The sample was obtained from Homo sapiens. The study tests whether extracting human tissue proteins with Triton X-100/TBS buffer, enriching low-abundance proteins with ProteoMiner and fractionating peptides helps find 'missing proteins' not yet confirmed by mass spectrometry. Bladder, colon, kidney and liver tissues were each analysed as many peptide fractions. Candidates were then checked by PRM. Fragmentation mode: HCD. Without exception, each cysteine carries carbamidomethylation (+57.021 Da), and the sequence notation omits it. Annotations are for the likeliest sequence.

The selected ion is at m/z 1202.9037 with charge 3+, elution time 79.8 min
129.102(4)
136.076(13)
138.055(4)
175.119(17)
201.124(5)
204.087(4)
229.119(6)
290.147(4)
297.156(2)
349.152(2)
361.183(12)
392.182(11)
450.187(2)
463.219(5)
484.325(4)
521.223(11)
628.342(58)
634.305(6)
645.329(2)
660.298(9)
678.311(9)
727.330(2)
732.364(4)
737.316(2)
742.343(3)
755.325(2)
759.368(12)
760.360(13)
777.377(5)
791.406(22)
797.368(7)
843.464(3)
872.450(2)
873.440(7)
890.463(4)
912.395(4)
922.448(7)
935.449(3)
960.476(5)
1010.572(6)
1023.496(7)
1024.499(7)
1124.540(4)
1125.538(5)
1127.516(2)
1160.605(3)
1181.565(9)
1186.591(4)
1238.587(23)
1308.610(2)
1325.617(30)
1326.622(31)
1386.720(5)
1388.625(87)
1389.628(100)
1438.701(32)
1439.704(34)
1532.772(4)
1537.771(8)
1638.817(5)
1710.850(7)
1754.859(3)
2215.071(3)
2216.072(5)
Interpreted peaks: y1 +R (175.12), y2 +D (290.15), y3 +A (361.18), y6 +PGI (628.34), y7 +Y (791.41), y8 +M (922.45), y9 +T (1023.50), y10 +T (1124.54), y11 +G (1181.57), y12 +G (1238.59), y13 +S (1325.62), b2 +SI (201.12), b16-17(2+) (960.48), internal YAN (349.15), internal DLY (392.18), internal DLYA (463.22), imm. Y (136.08), y9 13C (1024.50), y10 13C (1125.54), y13 13C (1326.62)
Top candidate: SIMKCDIDIRKDLYANN[Deamidated]VMSGGTTMYPGIADR
Match confidence: 0.45
Competing matches: SIMKCDIDIRKDLYAN[Deamidated]NVMSGGTTMYPGIADR, 0.40
The peaks do not settle the modification site.
From protein: Actin, alpha skeletal muscle (ACTA1, P68133); Species: Homo sapiens; Measured neutral mass: 3605.689 Da